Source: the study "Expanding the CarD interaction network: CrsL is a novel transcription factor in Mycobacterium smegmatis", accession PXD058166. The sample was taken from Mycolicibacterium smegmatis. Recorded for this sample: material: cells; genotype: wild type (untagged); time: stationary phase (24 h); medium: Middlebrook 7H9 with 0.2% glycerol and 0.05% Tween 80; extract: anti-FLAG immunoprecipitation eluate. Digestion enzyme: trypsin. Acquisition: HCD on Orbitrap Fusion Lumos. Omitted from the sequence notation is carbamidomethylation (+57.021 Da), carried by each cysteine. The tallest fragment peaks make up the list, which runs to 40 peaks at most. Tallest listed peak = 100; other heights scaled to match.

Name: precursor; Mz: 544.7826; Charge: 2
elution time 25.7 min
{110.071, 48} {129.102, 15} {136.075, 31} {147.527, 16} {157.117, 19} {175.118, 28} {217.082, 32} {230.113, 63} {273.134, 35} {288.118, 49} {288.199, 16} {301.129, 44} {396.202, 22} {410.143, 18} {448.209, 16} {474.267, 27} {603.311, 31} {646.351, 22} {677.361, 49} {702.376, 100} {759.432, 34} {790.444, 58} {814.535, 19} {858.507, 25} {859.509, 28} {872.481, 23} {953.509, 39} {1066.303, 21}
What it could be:
1. TDAVVEAVER | confident, 99%
Modified residues: none; Calculated monoisotopic mass: 1087.5510 Da; Bonds covered: 6 of 9; Measured neutral mass: 1087.551 Da; Residues whose order the peaks leave open: T1-D2, A7-E9
Ions assigned: 175.12 = y1, 217.08 = b2, 288.12 = b3, 474.27 = y4, 603.31 = y5, 702.38 = y6, 872.48 = y8